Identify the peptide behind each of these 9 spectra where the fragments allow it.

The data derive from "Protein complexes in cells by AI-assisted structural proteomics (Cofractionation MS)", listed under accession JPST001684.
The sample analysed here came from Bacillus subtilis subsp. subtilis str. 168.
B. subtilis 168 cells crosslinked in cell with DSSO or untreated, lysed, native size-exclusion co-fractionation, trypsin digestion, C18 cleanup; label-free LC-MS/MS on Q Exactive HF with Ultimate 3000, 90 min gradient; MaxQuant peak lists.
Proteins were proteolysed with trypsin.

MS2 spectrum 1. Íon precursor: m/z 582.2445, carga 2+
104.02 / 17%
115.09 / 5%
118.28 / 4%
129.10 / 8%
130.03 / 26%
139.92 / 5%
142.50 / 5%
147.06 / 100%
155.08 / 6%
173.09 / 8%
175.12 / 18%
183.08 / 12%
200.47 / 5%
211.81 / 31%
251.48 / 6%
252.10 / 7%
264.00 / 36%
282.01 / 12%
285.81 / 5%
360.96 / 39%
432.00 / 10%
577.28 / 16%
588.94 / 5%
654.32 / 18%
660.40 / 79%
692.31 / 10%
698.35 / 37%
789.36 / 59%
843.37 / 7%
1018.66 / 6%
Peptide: EAC[+71.0371]PDC[+71.0371]LDR
Probability correct: 90%
Lower-ranked matches: none close
Explained peaks: y1 175.12, y4 577.28, y5 692.31, y6 789.36, b2-H2O 183.08, a2 173.09

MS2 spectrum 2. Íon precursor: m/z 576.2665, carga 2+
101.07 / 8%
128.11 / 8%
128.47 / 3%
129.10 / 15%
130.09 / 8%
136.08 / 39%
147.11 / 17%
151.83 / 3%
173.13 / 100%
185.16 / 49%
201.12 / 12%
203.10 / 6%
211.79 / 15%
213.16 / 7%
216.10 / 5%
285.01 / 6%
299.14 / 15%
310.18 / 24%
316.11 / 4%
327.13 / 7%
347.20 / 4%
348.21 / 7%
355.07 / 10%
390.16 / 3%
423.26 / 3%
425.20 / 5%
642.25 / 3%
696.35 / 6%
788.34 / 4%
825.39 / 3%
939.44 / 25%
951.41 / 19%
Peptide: TVYYAEDYK
Probability correct: 99%
Lower-ranked matches: none close
Formula: C54H74N10O18 | Precursor error: +0.2 ppm | Explained intensity: 61%
Explained peaks: y1 147.11, y2 310.18, y3 425.20, y6 788.34, y7 951.41, b2 201.12, y1-H2O 129.10, y1-NH3 130.09, a2 173.13, int(YY-CO) 299.14, int(AED) 316.11, int(YY) 327.13, Y immonium 136.08

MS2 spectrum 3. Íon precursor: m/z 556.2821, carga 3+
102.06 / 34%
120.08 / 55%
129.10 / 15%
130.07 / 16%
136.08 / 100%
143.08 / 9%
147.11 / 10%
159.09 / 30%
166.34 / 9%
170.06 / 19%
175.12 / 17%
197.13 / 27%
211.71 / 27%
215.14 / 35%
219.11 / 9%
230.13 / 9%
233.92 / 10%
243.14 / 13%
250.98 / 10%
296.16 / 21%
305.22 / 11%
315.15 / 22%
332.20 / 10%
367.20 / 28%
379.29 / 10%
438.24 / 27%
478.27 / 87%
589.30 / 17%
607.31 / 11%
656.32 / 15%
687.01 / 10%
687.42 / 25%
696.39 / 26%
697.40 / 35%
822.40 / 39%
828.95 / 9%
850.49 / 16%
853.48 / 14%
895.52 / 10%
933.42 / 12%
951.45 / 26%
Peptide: ELAAAFLESQEPSFK
Probability correct: 90%
Lower-ranked matches: none close
Formula: C76H115N17O25 | Precursor error: -0.3 ppm | Explained intensity: 48%
Explained peaks: y1 147.11, y4 478.27, y5 607.31, y7 822.40, y8 951.45, b2 243.14, y1-H2O 129.10, y5-H2O 589.30, b3-H2O 296.16, b4-H2O 367.20, b5-H2O 438.24, a1 102.06, a2 215.14, int(AA) 143.08, int(AF) 219.11, int(AFL) 332.20, F immonium 120.08

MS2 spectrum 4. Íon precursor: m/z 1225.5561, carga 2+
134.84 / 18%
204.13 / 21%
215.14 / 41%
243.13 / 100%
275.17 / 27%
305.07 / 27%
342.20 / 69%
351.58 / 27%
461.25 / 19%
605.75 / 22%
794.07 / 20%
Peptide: EIVLPDMLGQDYSSM[Oxidation]MYWAGK
Probability correct: 30%
Lower-ranked matches: EIVLPDM[Oxidation]LGQDYSSMMYWAGK, probability 30%; EIVLPDMLGQDYSSMM[Oxidation]YWAGK, probability 25%
Positional isomers that this scan does not fully resolve.
Explained peaks for the leading candidate: y2 204.13, y3 275.17, y4 461.25, b2 243.13, b3 342.20, a2 215.14

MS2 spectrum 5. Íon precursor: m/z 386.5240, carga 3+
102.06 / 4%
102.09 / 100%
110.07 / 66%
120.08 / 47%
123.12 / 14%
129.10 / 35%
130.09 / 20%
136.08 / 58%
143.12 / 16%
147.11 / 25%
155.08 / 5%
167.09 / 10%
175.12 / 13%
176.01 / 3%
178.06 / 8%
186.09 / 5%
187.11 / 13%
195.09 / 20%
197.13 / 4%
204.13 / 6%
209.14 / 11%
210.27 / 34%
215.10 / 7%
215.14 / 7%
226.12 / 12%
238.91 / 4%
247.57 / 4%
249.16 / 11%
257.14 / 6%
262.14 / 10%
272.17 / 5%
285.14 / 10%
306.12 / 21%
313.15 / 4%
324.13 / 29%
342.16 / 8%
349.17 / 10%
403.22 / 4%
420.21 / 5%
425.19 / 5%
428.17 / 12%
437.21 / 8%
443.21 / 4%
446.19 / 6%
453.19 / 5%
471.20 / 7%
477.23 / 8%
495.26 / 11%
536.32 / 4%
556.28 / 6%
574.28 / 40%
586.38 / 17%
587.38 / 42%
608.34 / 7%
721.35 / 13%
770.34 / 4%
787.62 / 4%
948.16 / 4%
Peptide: IEGHFPGASDK
Probability correct: 99%
Lower-ranked matches: none close
Formula: C51H76N14O17 | Precursor error: -1.0 ppm | Explained intensity: 45%
Explained peaks: y1 147.11, y2 262.14, y3 349.17, y4 420.21, y5 477.23, y6 574.28, y7 721.35, b4 437.21, y1-H2O 129.10, y1-NH3 130.09, y6-H2O 556.28, a2 215.14, int(PGA) 226.12, int(EGH-H2O) 306.12, int(EGH) 324.13, int(GHF) 342.16, int(PGASD) 428.17, int(EGHF) 471.20, E immonium 102.06, H immonium 110.07, F immonium 120.08

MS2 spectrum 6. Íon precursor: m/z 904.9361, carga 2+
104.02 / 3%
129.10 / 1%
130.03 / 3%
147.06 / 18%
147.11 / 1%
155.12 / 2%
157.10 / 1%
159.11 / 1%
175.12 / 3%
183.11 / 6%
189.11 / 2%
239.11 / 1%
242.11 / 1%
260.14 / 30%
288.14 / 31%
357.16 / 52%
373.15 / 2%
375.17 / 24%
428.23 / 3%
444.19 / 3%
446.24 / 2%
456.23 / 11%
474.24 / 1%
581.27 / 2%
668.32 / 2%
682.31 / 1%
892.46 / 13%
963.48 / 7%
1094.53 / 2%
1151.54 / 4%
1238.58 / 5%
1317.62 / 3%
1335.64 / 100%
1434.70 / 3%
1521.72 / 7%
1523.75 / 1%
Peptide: C[+71.0371]LSVPSGMAPITYNER
Probability correct: 90%
Lower-ranked matches: none close
Explained peaks: y1 175.12, y4 581.27, y5 682.31, y7 892.46, y8 963.48, y9 1094.53, y10 1151.54, y11 1238.58, y12 1335.64, y12 2+ 668.32, y13 1434.70, y14 1521.72, b2 288.14, b3 375.17, b4 474.24, y12-H2O 1317.62, b3-H2O 357.16, b4-H2O 456.23, a1 147.06, a2 260.14, a4 446.24, int(PSG) 242.11, int(PSGM) 373.15, int(PSGMA) 444.19

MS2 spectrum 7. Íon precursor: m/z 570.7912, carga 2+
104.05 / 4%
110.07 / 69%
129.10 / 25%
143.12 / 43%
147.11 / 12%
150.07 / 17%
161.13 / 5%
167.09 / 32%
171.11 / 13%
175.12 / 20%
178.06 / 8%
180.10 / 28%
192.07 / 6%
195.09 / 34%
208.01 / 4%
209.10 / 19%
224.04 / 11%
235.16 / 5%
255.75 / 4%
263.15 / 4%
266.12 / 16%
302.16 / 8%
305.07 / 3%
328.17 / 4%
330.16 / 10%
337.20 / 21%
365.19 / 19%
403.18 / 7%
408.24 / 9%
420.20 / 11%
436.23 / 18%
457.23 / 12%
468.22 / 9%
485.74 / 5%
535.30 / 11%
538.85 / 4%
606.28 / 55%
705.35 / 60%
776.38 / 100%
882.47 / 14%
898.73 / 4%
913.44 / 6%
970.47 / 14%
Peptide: GLGHAVWC[+71.0371]AR
Probability correct: 90%
Lower-ranked matches: none close
Explained peaks: y1 175.12, y3 420.20, y4 606.28, y5 705.35, y6 776.38, y7 913.44, y7 2+ 457.23, y8 970.47, y8 2+ 485.74, b2 171.11, b4 365.19, b5 436.23, b6 535.30, y3-NH3 403.18, a2 143.12, a4 337.20, a5 408.24, int(GH-CO) 167.09, int(GH) 195.09, int(HA) 209.10, int(GHA) 266.12, H immonium 110.07

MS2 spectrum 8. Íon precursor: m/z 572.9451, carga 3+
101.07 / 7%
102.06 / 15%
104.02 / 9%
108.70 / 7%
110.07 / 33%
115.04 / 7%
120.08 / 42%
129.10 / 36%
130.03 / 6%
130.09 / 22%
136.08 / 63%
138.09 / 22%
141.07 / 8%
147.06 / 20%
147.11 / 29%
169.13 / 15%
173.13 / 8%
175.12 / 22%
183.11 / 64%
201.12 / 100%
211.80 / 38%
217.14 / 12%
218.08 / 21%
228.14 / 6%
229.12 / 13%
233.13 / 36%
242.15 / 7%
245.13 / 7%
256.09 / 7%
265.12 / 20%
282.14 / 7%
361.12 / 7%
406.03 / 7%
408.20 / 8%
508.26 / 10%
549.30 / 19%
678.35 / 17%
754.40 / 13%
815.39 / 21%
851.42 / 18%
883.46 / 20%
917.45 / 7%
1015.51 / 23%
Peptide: EVADC[+71.0371]LSLHESTVSR
Probability correct: 90%
Lower-ranked matches: none close
Explained peaks: y1 175.12, y5 549.30, y6 678.35, y7 815.39, y7 2+ 408.20, y9 1015.51, y9 2+ 508.26, b2 229.12, b3-H2O 282.14, a1 102.06, a2 201.12, int(ADC[+71.0371]) 361.12, H immonium 110.07

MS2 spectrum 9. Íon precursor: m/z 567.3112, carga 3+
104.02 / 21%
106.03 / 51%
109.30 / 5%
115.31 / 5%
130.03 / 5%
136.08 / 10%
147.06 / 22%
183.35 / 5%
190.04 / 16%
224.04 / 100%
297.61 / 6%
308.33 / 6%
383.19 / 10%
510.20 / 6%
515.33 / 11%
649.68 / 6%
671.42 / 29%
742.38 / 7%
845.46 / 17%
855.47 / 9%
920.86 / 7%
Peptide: VPGVEPYIC[+71.0371]GVINLR
Probability correct: 90%
Lower-ranked matches: none close
Explained peaks: y4 515.33, y6 671.42, y7 845.46, b7 742.38, b8 855.47, Y immonium 136.08